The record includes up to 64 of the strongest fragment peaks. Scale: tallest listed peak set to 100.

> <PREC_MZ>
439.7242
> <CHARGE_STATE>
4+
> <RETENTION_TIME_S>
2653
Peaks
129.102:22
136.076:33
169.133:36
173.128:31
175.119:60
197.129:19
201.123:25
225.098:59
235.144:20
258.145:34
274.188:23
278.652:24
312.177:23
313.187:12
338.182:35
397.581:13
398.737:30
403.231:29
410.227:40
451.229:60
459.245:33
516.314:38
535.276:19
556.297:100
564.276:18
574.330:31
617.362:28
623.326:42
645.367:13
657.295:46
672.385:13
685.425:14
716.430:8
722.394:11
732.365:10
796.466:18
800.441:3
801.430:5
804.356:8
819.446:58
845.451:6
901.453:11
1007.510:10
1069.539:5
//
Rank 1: SHLPTHLDPAMPFHR (prob. 99%)
PTMs: none
Formula: C79H118N24O20S
Mass error: +0.1 ppm
Matched intensity: 38%
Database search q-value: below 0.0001
Source protein: Nuclear receptor corepressor 1 (Ncor1, Q60974)
Protein positions: 1569-1583
Species: Mus musculus
Neutral mass: 1754.868 Da
Residues the ladder does not order: S1-H2, P4-D8, P9-A10
What each peak is: [(175.119, "y1"), (225.098, "b2"), (278.652, "y4^2"), (312.177, "y2"), (338.182, "b3"), (451.229, "b8^2"), (459.245, "y3"), (535.276, "b10^2"), (556.297, "y4"), (564.276, "int(PTHLD)"), (901.453, "b8"), (1069.539, "b10")]

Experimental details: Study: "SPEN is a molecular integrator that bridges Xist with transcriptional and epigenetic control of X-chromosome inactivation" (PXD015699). Origin (species): Mus musculus. Sample details: material: nuclear extract; extract: GFP-trap immunoprecipitate. Proteins were subjected to digestion with trypsin. Instrument: Q Exactive HF-X, HCD.